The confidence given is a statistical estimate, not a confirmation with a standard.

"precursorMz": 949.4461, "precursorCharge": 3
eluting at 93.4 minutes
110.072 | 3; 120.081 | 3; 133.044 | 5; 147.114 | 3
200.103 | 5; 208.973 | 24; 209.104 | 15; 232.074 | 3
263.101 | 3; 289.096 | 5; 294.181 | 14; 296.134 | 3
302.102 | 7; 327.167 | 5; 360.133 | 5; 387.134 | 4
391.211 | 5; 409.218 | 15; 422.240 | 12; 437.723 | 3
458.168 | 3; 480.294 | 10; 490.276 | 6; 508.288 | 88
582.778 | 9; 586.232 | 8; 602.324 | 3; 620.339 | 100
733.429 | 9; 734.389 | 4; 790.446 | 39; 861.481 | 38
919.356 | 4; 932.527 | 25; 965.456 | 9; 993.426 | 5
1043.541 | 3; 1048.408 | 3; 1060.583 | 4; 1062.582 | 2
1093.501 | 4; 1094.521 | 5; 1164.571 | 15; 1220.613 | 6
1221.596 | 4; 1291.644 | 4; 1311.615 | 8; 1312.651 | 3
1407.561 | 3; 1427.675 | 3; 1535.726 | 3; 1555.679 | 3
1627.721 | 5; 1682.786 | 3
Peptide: HASIVPEC(cam)AQAFDEAC(cam)QAAGLPTGAFK
Est. probability: 99%
Formula: C123H188N34O40S2; Theoretical neutral mass: 2845.3163 Da; Precursor error: +0.0 ppm; Explained intensity: 86%; Bond coverage: 20 of 26; Neutral mass: 2845.316 Da; Order not shown by the fragments: H1-A2, P6-E7, C8-A9, D13-E14, P22-T23, G24-A25
Assigned peaks: [(620.339, "y6"), (508.288, "b5"), (790.446, "y8"), (861.481, "y9"), (932.527, "y10"), (409.218, "b4"), (209.104, "b2"), (294.181, "y2"), (422.240, "y4"), (480.294, "a5"), (965.456, "b9"), (733.429, "y7"), (582.778, "b11²⁺"), (1311.615, "b12"), (586.232, "int. PEC(cam)AQ"), (1220.613, "y12"), (490.276, "b5-H2O"), (200.103, "int. AQ"), (360.133, "int. C(cam)AQ"), (391.211, "b4-H2O"), (327.167, "int. PTGA"), (133.044, "imm(C(cam))"), (289.096, "int. C(cam)Q"), (993.426, "b18²⁺"), (1060.583, "y11"), (387.134, "int. PEC(cam)"), (734.389, "b7"), (1291.644, "y13"), (1093.501, "b10"), (296.134, "b3"), (147.114, "y1"), (110.072, "imm(H)"), (1682.786, "y16"), (1043.541, "y11-NH3"), (1555.679, "b14"), (1535.726, "y15"), (120.081, "imm(F)"), (602.324, "y6-H2O"), (263.101, "int. FD"), (458.168, "int. PEC(cam)A"), (232.074, "int. C(cam)A")]

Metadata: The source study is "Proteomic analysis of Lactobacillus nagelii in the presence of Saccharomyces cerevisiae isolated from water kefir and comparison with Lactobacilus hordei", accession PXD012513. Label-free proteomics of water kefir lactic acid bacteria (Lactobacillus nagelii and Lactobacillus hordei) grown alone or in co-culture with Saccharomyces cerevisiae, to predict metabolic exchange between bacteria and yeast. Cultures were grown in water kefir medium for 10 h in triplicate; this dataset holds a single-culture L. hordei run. Sample details: organism: Liquorilactobacillus hordei; strain: TMW 1.1822; material: whole culture cells; treatment: none (single culture); time: 10 hour; medium: water kefir medium. The enzyme used for digestion was trypsin. Instrument and fragmentation method: Q Exactive HF, HCD.